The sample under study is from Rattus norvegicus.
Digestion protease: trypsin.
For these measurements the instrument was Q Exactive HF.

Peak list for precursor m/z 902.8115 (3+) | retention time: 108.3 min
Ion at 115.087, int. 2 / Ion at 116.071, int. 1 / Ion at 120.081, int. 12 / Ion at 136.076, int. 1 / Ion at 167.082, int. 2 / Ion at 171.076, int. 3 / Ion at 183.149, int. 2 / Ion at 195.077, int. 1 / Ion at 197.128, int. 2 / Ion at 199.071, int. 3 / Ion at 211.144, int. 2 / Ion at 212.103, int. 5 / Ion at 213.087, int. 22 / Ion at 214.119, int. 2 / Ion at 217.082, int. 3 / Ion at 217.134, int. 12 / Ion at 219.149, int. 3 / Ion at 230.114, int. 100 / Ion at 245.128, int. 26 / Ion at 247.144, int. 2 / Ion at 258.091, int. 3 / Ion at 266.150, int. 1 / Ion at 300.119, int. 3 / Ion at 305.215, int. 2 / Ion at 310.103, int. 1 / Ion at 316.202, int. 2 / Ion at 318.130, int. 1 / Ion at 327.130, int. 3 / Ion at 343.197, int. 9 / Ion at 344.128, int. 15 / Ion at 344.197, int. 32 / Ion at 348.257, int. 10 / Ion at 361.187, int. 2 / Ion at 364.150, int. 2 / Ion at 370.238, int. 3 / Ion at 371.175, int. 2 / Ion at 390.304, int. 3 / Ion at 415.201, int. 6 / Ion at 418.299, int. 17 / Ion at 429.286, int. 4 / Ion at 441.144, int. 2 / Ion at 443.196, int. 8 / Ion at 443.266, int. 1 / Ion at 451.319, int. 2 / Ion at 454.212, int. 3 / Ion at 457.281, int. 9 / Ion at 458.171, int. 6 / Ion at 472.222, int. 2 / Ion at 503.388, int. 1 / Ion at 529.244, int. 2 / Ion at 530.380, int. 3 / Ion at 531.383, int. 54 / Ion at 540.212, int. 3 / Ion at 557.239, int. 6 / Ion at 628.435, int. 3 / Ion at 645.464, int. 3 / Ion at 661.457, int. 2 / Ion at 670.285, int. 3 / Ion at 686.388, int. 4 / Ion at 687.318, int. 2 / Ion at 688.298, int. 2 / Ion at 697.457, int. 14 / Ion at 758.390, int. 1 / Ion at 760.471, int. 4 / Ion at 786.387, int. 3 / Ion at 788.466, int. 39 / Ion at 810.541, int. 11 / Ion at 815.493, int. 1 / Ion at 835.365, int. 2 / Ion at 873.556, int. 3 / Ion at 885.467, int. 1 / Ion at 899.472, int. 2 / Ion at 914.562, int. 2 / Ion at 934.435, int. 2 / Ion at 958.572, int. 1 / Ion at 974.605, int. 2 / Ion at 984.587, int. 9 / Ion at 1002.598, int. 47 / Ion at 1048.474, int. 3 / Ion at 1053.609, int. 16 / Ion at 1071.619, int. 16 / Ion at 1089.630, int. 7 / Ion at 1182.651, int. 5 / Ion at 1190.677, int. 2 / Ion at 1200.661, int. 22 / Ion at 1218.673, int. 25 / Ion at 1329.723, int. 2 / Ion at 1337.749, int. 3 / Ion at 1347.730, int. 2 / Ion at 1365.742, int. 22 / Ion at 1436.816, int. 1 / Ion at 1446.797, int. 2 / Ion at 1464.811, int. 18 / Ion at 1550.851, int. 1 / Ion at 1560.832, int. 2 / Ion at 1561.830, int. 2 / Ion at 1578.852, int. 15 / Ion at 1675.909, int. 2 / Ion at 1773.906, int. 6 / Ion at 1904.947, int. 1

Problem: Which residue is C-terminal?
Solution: Asparagine, N.

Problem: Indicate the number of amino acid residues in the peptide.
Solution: Length: 21 residues.

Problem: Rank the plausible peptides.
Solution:
#1 [+304.2071]-ILPC[+57.0215]LTSEFVNPDMVPFVLPN (very high, 99%)

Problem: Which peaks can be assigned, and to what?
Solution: 120.081 immonium F, 183.149 LP-CO internal, 197.128 VP internal, 199.071 SE-H2O internal, 211.144 LP internal, 212.103 y2-H2O, 213.087 y2-NH3, 214.119 VN internal, 217.082 SE internal, 217.134 PF-CO internal, 219.149 FV-CO internal, 230.114 y2, 245.128 PF internal, 247.144 FV internal, 258.091 PC[+57.0215] internal, 300.119 TSE-H2O internal, 305.215 whole tag, 318.130 TSE internal, 327.130 NPD internal, 343.197 y3, 344.128 PDM internal, 344.197 VPF internal, 361.187 FVN internal, 364.150 SEF internal, 371.175 LPC[+57.0215] internal, 390.304 a1, 418.299 b1, 443.196 PDMV internal, 443.266 VPFV internal, 457.281 PFVL internal, 458.171 NPDM internal, 472.222 PC[+57.0215]LT internal, 503.388 a2, 531.383 b2, 628.435 b3, 686.388 y6, 687.318 PDMVPF internal, 688.298 PC[+57.0215]LTSE internal, 760.471 a4, 788.466 b4, 899.472 y8-NH3, 974.605 a6, 984.587 b6-H2O, 1002.598 b6, 1071.619 b7-H2O, 1089.630 b7, 1190.677 a8, 1200.661 b8-H2O, 1218.673 b8, 1337.749 a9, 1347.730 b9-H2O, 1365.742 b9, 1436.816 a10, 1446.797 b10-H2O, 1464.811 b10, 1550.851 a11, 1560.832 b11-H2O, 1561.830 b11-NH3, 1578.852 b11, 1675.909 b12, 1773.906 b13-NH3, 1904.947 b14-NH3

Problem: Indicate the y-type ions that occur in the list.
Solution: y2, y3 and y6.

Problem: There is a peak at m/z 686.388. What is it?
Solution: The ion y6 gives the peak at m/z 686.388; it corresponds to the last 6 residues (PFVLPN), charge 1+.

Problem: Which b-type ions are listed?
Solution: b1, b2, b3, b4, b6, b7, b8, b9, b10, b11 and b12.